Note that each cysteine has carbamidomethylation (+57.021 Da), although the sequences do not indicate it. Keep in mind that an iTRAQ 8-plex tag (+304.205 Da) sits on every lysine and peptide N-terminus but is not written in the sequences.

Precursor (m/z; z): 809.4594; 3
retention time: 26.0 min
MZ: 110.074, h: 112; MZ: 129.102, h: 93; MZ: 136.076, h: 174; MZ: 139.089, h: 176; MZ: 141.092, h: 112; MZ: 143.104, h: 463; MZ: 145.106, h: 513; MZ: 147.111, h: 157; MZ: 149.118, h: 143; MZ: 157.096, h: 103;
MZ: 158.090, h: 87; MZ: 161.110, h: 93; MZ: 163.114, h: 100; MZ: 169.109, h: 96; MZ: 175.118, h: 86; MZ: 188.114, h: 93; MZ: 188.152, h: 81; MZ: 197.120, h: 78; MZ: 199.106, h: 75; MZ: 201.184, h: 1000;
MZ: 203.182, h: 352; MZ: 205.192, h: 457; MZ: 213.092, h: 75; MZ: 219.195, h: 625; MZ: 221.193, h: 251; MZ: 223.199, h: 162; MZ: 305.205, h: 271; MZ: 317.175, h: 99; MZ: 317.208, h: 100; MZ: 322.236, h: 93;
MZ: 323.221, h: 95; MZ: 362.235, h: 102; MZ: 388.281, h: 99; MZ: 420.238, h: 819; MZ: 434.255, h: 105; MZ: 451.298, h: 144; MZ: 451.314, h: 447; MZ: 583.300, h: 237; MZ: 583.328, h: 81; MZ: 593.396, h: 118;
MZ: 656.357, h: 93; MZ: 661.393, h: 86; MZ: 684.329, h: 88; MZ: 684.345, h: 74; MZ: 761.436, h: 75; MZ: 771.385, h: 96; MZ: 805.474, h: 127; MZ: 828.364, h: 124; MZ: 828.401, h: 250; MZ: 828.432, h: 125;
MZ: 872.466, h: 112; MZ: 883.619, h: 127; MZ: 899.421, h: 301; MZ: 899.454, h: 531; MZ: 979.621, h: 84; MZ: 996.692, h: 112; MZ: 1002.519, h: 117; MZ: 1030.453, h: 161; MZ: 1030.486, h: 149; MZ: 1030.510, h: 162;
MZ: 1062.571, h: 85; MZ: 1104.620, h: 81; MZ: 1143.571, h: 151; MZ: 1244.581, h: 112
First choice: DYTSGAMLTGELKK (0.99)
PTMs: only the fixed ones; Calculated mass: 2425.3655 Da; Precursor error: -3.7 ppm; Intensity explained: 27%; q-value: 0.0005; Protein's organism: Felis catus; Order not shown by the fragments: T9-E11
Peak assignments:
ion	m/z
immonium Y	136.076
b1	420.238
y1	451.314
b2	583.300
a3	656.357
b3	684.345
b4	771.385
b5	828.401
y2	883.619
b6	899.454
y3	996.692
b7	1030.486
b8	1143.571

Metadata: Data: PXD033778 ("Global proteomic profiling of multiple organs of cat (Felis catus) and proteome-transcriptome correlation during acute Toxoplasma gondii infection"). The sample material stems from Felis catus. Sample details: time: 7 days post-infection. Digestion of the proteins employed trypsin. What were the spectra measured on? TripleTOF 5600.